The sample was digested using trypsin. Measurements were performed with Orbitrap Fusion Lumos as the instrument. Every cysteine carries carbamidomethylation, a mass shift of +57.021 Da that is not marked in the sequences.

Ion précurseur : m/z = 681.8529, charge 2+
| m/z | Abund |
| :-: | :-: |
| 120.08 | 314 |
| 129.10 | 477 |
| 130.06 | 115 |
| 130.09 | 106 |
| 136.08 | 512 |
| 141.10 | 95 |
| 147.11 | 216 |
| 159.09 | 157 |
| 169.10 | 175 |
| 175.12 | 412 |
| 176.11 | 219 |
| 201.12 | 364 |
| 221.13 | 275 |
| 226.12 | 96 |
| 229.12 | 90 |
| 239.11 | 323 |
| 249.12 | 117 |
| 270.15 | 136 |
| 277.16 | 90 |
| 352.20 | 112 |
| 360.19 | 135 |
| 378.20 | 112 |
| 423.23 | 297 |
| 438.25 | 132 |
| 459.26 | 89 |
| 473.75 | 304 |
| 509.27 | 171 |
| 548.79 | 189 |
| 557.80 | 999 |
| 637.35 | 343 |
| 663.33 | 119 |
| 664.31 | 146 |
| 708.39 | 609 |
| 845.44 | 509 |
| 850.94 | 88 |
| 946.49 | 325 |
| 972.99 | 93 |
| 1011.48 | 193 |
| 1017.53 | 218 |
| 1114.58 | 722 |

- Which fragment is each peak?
  y1+: 175.12
y5+: 637.35
y6+: 708.39
y7+: 845.44
y7++: 423.23
y8+: 946.49
y8++: 473.75
y9+: 1017.53
y9++: 509.27
y10+: 1114.58
y10++: 557.80
b2+: 249.12
y10-H2O++: 548.79
a2+: 221.13
PA-CO internal: 141.10
PA internal: 169.10
TH internal: 239.11
TPA internal: 270.15
imm(F): 120.08

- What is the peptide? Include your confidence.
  {"FTPATHAMLAFR": "99%"}

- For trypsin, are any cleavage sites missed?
  No missed cleavages.